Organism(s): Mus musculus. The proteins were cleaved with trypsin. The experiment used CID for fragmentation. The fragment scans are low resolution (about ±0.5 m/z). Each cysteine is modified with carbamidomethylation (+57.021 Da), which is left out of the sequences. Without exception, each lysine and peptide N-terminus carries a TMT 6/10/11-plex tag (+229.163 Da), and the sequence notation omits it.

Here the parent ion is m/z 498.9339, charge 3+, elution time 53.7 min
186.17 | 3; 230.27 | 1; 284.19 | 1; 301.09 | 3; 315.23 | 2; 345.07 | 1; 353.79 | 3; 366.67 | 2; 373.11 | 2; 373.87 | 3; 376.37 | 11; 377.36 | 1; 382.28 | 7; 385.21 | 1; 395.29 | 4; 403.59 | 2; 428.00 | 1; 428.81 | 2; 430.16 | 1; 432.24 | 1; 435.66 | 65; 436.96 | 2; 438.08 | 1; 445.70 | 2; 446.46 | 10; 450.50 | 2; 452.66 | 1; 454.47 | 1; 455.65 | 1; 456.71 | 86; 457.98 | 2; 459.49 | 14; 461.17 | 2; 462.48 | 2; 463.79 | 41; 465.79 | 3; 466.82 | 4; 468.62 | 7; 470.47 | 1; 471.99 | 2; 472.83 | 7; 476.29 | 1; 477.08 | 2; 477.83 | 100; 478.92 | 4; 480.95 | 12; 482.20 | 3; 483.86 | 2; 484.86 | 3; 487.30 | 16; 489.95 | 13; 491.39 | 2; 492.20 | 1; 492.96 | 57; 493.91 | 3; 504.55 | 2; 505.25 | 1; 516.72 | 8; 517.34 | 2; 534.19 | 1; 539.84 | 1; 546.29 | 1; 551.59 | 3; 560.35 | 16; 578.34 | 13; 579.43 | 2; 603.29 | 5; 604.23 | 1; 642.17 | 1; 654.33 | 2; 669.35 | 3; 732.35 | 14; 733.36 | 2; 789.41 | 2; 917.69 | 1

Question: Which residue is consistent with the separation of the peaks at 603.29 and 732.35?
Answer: A difference of 129.06 is observed; it matches glutamate (E), residue mass 129.04.

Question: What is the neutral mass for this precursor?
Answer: 1493.780 Da = 3 × (m/z − 1.00728).

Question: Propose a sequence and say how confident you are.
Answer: EMLEGQDSK
Estimated confidence: 0.99

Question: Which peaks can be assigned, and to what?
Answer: 492.96 -> prec-H2O³⁺ | 560.35 -> b8²⁺ or y3-H2O | 459.49 -> b6²⁺ | 732.35 -> b4 | 578.34 -> y3 | 489.95 -> b2 | 376.37 -> y1 | 446.46 -> y6²⁺ or y2-NH3 | 516.72 -> b7²⁺ | 382.28 -> y5²⁺ | 603.29 -> b3 | 395.29 -> b5²⁺ | 353.79 -> y4²⁺ | 733.36 -> b4 13C | 579.43 -> y3 13C | 377.36 -> y1 13C | 604.23 -> b3 13C